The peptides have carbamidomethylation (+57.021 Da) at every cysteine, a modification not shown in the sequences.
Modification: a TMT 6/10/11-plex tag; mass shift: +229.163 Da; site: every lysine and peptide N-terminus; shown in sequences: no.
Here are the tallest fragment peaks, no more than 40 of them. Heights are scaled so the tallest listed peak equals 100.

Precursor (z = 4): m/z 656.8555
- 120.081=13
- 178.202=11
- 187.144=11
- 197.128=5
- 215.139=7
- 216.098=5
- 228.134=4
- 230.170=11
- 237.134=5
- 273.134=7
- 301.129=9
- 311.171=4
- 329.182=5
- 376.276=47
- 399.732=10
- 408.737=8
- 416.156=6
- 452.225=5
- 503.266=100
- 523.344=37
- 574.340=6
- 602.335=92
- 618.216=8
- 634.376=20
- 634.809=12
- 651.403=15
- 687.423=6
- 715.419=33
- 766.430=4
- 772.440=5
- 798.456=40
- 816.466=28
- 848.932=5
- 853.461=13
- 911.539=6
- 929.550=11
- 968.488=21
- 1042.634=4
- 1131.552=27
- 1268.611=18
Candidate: GTDVITLLNTVHYDSDQFK, secure, 99%
Modifications: only the fixed ones | Calculated mass: 2623.3899 Da | Explained intensity: 93% | Backbone bonds with an ion: 14 of 18 | Source protein: Cytochrome P450 2F2 (Cyp2f2, P33267) | Organism: Mus musculus | Residues whose order the peaks leave open: G1-D3, N9-V11
Identified fragments:
b3	503.266
b4	602.335
y1	376.276
b6-18	798.456
y2	523.344
b5	715.419
b6	816.466
y7	1131.552
y6	968.488
y3-17	634.376
y8	1268.611
y3	651.403
immonium F	120.081
y5	853.461
y8^2	634.809
b7	929.550
internal-IT-28	187.144
cleaved tag	230.170
internal-HY	301.129
internal-IT	215.139
internal-HY-28	273.134
a5	687.423
a4	574.340
internal-HYD	416.156
b7-18	911.539
internal-IT-18	197.128
internal-LNT	329.182
internal-NTVH	452.225
internal-NT	216.098
internal-VH	237.134
internal-LNT-18	311.171
y4	766.430
b8	1042.634
internal-LN	228.134

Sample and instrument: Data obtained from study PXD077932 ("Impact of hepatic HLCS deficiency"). Species of origin: Mus musculus. Sample details: run type: fraction series; material: liver; genotype: Hlcs floxed; time: 24 h fasted; tmt mix: eGFP-injected control and iCre-injected Hlcs liver knockout; fraction: 10. Protease used: trypsin. Spectra were acquired by HCD fragmentation; the instrument was Orbitrap Fusion Lumos.